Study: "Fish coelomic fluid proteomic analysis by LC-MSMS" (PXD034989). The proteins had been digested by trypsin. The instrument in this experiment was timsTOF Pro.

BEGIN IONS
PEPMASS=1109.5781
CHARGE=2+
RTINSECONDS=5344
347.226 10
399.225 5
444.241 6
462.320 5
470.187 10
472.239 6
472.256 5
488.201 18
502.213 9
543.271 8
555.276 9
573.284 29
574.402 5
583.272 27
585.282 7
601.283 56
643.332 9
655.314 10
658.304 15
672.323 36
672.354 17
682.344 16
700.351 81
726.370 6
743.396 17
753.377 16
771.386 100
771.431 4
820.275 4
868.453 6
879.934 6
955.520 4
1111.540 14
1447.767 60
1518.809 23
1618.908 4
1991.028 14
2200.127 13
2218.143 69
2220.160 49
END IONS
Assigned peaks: {"y3 +LSK": 347.226, "y13": 1447.767, "y14 +A": 1518.809, "b5": 488.201, "b6 +I": 601.283, "b7 +V": 700.351, "b8 +A": 771.386, "b9 +P": 868.453, "b5-H2O": 470.187, "b6-H2O": 583.272, "b7-H2O": 682.344, "b8-H2O": 753.377, "a6": 573.284, "a7": 672.354, "a8": 743.396, "prec": 2218.143}
Peptide matches: {"EVSDGIVAPGYDEEALLILSK": "90%"}
Mods: none | Formula: C99H160N22O35 | Monoisotopic mass: 2217.1416 Da | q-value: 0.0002 | Precursor neutral mass: 2217.142 Da